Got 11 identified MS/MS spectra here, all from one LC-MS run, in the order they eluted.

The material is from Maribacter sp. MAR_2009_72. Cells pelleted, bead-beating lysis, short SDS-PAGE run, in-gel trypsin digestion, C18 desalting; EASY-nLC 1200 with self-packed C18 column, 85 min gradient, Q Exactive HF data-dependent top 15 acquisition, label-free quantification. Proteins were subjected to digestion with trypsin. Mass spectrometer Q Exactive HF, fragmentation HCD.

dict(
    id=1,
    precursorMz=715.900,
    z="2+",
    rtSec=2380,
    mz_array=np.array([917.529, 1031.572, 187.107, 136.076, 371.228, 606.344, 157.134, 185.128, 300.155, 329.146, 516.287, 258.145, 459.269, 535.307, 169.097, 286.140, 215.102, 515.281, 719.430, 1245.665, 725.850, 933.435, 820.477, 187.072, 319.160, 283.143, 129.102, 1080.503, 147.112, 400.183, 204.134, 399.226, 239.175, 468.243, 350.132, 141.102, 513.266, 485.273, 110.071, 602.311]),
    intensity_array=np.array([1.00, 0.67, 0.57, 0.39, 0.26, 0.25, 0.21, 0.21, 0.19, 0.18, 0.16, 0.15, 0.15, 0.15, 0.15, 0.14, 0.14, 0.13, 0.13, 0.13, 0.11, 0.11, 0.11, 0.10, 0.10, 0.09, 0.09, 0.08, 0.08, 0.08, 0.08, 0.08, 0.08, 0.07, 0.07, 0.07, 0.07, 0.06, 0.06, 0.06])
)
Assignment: IADVNPTLASTTVK at M+1 (firm, 99%)
Annotated peaks: y1-H2O 129.10; y1 147.11; a2 157.13; b2 185.13; int(AD) 187.07; int(DV-CO) 187.11; int(DV) 215.10; int(ADV) 286.14; b3 300.16; int(DVN) 329.15; a4 371.23; b4 399.23; int(ADVN) 400.18; y9^2+ 459.27; a5 485.27; b5 513.27; y10^2+ 516.29; y5 535.31; y6 606.34; y7 719.43; y8 820.48; y9 917.53; y10 1031.57; y12 1245.67

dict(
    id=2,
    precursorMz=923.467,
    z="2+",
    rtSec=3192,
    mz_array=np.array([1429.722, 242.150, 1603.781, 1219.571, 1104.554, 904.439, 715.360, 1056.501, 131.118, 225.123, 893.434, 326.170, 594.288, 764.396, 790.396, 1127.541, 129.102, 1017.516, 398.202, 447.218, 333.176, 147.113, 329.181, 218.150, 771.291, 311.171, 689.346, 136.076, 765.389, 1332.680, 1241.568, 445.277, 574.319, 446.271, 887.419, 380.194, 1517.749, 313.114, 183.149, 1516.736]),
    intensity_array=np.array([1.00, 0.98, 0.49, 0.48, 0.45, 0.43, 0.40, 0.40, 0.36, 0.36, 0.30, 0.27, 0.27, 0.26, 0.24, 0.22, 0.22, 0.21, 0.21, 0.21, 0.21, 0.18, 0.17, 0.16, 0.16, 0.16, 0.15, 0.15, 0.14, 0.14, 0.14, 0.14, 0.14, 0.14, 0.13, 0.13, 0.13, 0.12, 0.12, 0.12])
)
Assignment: LQSSPLDSLNTDENLAK at M+1 (firm, 99%)
Annotated peaks: y1-H2O 129.10; y1 147.11; y2 218.15; b2-NH3 225.12; b2 242.15; b3-H2O 311.17; int(PLD) 326.17; b3 329.18; b4-H2O 398.20; y4 445.28; y5 574.32; y6 689.35; y13^2+ 715.36; y7 790.40; y8-NH3 887.42; y8 904.44; y9 1017.52; y10 1104.55; y11 1219.57; y12 1332.68; y13 1429.72; y14 1516.74; y14 13C 1517.75; y15 1603.78

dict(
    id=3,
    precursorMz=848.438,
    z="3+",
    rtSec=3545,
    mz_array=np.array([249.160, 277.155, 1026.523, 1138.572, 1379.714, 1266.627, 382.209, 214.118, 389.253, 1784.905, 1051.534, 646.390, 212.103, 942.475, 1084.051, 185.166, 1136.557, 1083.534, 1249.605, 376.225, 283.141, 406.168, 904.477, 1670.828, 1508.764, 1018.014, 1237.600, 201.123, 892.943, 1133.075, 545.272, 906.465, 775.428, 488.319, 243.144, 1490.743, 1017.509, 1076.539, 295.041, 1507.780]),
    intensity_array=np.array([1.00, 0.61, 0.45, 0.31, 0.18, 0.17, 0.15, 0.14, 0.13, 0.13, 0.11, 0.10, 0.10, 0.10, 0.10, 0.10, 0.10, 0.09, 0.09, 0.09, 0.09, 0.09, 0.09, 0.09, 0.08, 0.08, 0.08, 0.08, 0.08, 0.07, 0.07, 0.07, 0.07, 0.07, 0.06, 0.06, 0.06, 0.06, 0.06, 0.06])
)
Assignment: YIVNPAVNYQLQSFEESAVNKK at M+2 (good, 95%)
Annotated peaks: int(NP) 212.10; int(VN) 214.12; int(NK) 243.14; a2 249.16; b2 277.16; int(NPA) 283.14; b3 376.23; int(VNPA) 382.21; y3 389.25; int(NYQ) 406.17; y4 488.32; int(PAVNY) 545.27; y6 646.39; y7 775.43; y15^2+ 892.94; y8 904.48; y16^2+ 942.48; b9-NH3 1017.51; y18-NH3^2+ 1018.01; y18^2+ 1026.52; y9 1051.53; y19^2+ 1083.53; y20^2+ 1133.08; y10 1138.57; y11-NH3 1249.61; y11 1266.63; y12 1379.71; b13 1490.74; y13 1507.78; y14 1670.83; y15 1784.91

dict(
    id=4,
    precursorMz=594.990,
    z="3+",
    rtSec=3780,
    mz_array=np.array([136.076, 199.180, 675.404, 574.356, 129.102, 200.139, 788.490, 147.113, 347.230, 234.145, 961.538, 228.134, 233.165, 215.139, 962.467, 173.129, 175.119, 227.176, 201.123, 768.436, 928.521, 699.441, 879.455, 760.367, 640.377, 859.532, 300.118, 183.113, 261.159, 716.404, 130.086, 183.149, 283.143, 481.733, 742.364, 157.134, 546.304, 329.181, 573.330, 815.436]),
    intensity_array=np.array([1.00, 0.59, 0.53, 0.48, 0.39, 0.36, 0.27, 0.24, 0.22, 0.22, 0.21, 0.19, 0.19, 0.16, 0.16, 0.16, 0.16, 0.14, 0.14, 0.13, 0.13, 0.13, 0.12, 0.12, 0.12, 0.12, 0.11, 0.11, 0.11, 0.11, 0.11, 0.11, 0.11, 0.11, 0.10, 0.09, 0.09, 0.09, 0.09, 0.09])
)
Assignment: LIDTTSEYALTGAVLSK at M+1 (firm, 99%)
Annotated peaks: y1-H2O 129.10; y1-NH3 130.09; immonium Y 136.08; y1 147.11; int(LS-CO) 173.13; int(LS-H2O) 183.11; a2 199.18; int(LS) 201.12; y4-NH3^2+ 215.14; b2 227.18; int(GAV) 228.13; y2 234.15; int(TGAV) 329.18; y3 347.23; y6 574.36; y7 675.40; b7-H2O 742.36; b7 760.37; y8 788.49; y9 859.53

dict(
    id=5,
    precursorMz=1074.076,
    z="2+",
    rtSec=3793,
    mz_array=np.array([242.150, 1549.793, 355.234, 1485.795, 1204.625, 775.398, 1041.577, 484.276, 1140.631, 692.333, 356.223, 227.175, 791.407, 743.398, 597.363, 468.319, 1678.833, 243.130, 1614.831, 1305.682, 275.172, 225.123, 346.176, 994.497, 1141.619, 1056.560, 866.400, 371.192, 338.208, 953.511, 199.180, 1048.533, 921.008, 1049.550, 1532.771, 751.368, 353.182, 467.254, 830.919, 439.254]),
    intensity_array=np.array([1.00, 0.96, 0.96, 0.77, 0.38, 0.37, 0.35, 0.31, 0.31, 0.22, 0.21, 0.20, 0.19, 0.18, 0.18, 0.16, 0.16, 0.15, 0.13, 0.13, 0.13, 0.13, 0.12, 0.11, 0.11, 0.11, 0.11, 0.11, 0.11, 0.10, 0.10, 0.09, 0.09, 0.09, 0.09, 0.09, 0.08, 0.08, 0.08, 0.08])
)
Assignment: LQLLEPFTPIKDESLM[Oxidation]GAK at M+1 (firm, 99%)
Annotated peaks: int(LL-CO) 199.18; b2-NH3 225.12; int(LL) 227.18; b2 242.15; y3 275.17; b3-NH3 338.21; int(PFT) 346.18; b3 355.23; b4 468.32; int(QLLE) 484.28; b5 597.36; y14-CH4SO^2+ 743.40; y7 751.37; y14^2+ 775.40; y15-H2O^2+ 830.92; y8 866.40; y9 994.50; precursor-CH4SO^2+ 1041.58; y11-CH4SO 1140.63; y11 1204.63; y12 1305.68; y14-CH4SO 1485.80; y14-NH3 1532.77; y14 1549.79; y15-CH4SO 1614.83; y15 1678.83

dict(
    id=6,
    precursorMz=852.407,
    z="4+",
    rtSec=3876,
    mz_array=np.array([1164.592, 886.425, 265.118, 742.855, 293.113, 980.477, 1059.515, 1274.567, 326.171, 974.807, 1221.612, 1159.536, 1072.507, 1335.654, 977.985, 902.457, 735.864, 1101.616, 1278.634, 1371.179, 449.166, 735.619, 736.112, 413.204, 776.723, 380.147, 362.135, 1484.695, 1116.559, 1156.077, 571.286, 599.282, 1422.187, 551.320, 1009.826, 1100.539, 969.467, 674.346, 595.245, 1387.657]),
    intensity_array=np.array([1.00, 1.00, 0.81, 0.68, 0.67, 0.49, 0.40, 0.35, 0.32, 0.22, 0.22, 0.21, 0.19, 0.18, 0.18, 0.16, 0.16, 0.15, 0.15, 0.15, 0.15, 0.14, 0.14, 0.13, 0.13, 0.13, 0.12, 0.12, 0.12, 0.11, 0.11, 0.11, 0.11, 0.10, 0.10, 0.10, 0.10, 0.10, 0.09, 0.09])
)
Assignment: YESSPTANNNPIYNLFETENRREDYIAGK at M+1 (good, 90%)
Annotated peaks: a2 265.12; b2 293.11; b3-H2O 362.14; b3 380.15; b4-H2O 449.17; y5 551.32; y19^3+ 776.72; y16-NH3^2+ 969.47; y16^2+ 977.99; y25^3+ 980.48; y17^2+ 1059.52; y19-NH3^2+ 1156.08; y19^2+ 1164.59; y10 1221.61; y21^2+ 1278.63; y22^2+ 1335.65; y23^2+ 1371.18

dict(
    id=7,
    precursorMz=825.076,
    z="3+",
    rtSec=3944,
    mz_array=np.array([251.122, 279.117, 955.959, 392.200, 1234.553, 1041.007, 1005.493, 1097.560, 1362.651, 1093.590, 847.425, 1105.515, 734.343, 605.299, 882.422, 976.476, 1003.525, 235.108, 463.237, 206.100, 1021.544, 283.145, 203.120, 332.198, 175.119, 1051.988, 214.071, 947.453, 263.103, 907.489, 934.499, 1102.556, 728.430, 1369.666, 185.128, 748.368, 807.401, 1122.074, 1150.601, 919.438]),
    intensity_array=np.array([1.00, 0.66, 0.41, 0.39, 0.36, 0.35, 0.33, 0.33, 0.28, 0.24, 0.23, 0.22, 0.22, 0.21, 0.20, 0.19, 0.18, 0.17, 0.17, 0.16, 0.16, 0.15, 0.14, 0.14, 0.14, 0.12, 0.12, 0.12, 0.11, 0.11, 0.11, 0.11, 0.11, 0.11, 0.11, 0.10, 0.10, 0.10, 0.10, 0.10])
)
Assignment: MFLAVFSNSLKEEELENNTTR at M+1 (firm, 99%)
Annotated peaks: y1 175.12; int(LA) 185.13; int(FS) 235.11; a2 251.12; b2 279.12; int(FLA) 332.20; b3 392.20; b4 463.24; y5 605.30; y6 734.34; y7 847.43; y15^2+ 882.42; y16-NH3^2+ 947.45; y16^2+ 955.96; y8 976.48; y17^2+ 1005.49; y18^2+ 1041.01; y19^2+ 1097.56; y9 1105.52; y10 1234.55; y11 1362.65

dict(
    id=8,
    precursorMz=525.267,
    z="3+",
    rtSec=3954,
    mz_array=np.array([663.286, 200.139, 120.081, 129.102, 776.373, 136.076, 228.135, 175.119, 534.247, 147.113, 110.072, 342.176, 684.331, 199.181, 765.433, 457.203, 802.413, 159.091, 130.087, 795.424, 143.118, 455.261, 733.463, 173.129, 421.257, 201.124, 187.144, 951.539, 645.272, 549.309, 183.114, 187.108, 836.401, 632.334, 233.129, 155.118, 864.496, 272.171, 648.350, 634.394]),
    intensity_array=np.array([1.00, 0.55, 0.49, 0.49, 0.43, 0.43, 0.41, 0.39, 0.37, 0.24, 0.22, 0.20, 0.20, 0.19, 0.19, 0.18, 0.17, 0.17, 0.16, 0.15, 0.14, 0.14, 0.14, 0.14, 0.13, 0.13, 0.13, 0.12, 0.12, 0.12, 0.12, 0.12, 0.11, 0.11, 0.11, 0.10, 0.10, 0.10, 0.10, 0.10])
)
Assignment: NININDLIENNMR at M+1 (firm, 99%)
Annotated peaks: y1 175.12; a2 200.14; b2 228.14; b3 342.18; b4 455.26; int(NIND) 457.20; y4 534.25; y5-H2O 645.27; y5 663.29; b6 684.33; y6 776.37

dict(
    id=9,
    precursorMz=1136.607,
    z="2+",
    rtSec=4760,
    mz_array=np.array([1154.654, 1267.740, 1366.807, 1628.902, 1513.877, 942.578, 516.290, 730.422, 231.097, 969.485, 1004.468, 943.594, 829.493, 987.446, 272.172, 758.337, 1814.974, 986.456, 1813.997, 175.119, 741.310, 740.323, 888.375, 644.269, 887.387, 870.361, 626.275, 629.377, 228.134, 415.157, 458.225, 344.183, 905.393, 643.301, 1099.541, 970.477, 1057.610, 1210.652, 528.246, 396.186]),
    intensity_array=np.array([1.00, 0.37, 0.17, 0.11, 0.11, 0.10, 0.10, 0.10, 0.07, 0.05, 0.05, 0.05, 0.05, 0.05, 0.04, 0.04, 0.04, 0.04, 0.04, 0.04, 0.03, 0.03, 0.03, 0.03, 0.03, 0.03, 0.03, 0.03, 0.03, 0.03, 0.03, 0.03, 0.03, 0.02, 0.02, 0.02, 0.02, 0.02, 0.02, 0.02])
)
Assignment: TELNGQDFVIPDLVTIGNVAR at M+1 (firm, 99%)
Annotated peaks: y1 175.12; int(LN) 228.13; b2 231.10; b3 344.18; int(NGQD) 415.16; b4 458.23; y5 516.29; b6-NH3 626.28; y6 629.38; b6 643.30; y7 730.42; b7-H2O 740.32; b7-NH3 741.31; b7 758.34; y8 829.49; b8-H2O 887.39; b8-NH3 888.38; b8 905.39; y9 942.58; b9-H2O 986.46; b9-NH3 987.45; b9 1004.47; y10 1057.61; b10-H2O 1099.54; y11 1154.65; y12 1267.74; y13 1366.81; y14 1513.88; y15 1628.90; y17 1814.00

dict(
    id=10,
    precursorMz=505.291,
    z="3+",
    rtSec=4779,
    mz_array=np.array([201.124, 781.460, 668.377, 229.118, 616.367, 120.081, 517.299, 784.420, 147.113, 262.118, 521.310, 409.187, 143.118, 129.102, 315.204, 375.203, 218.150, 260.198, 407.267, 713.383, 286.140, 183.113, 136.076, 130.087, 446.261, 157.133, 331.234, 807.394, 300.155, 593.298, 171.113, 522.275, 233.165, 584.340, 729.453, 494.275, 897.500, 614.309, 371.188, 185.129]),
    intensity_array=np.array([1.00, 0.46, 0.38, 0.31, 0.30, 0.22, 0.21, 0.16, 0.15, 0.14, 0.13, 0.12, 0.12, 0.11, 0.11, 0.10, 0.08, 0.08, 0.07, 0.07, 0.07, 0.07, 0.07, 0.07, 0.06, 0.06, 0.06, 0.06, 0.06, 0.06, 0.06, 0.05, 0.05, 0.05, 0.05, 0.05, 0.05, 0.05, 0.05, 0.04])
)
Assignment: GIDKAVEAIVADLAK at M+1 (firm, 99%)
Annotated peaks: y1-H2O 129.10; y1-NH3 130.09; a2 143.12; y1 147.11; int(AI-CO) 157.13; b2 171.11; int(AI) 185.13; y2-NH3 201.12; y2 218.15; int(ID) 229.12; b3 286.14; int(AVE) 300.16; y3 331.23; y4 446.26; y5 517.30; b6 584.34; y6 616.37; b7 713.38; y7 729.45; b8 784.42; b9 897.50

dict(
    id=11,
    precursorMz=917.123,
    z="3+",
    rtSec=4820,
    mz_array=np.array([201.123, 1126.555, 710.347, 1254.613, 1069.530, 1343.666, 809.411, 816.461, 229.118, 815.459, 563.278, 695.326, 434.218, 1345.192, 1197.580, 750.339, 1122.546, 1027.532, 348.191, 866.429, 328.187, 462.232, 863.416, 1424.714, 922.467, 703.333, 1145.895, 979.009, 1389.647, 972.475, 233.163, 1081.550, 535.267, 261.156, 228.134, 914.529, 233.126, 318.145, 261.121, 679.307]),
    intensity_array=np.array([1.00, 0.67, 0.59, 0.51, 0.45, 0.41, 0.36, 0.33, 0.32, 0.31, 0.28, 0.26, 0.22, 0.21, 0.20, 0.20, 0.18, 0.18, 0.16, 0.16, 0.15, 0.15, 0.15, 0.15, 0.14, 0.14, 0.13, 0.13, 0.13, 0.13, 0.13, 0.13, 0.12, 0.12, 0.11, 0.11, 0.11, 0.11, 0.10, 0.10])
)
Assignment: AIYTDADLLNSFGLGAGPYVFTNSNK at M+1 (good, 95%)
Annotated peaks: int(DL-CO) 201.12; int(LN) 228.13; int(DL) 229.12; int(PY-CO) 233.13; int(PY) 261.12; y2 261.16; int(GPY) 318.15; b3 348.19; y4 462.23; y9^2+ 535.27; y5 563.28; y6 710.35; b7 750.34; y7 809.41; b8 863.42; y8 972.48; y9 1069.53; y10 1126.56; y11 1197.58; y12 1254.61; y14 1424.71